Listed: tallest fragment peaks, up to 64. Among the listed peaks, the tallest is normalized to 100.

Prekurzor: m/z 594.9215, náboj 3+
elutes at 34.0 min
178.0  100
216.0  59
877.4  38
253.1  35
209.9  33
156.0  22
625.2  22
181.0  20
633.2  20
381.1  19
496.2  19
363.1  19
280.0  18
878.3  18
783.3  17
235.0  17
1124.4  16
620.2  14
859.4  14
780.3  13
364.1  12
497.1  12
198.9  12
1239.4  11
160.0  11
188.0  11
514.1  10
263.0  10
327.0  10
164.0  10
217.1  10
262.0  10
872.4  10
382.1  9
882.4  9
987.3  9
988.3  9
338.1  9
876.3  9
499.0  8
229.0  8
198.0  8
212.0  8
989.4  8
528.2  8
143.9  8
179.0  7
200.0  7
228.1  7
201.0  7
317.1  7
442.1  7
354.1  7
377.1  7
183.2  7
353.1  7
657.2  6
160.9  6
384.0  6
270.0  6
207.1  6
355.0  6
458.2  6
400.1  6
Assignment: SQTNLDSC(cam)PFHDQPH
Confidence in the match: firm, 99%
Close rivals: none in contention
Modified residues: carbamidomethylation on C8
Formula: C74H107N23O27S
Intensity explained: 40%
Bonds covered: 11 of 14
Observed mass: 1781.743 Da
Fragment matches:
- y(1), 156.0
- a(2), 188.0
- b(2)-H2O, 198.0
- b(2), 216.0
- y(2)-H2O, 235.0
- y(2), 253.1
- b(3), 317.1
- y(3)-H2O, 363.1
- y(3), 381.1
- y(4), 496.2
- y(10) 2+, 620.2
- y(5), 633.2
- y(6), 780.3
- y(7)-H2O, 859.4
- y(7), 877.4
- y(7) isotope, 878.3
- y(9), 1124.4
- y(10), 1239.4

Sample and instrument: Proteolytic enzyme: trypsin. Note that fragmentation was by HCD. Fragment masses are of low resolution, good to about 0.5 m/z.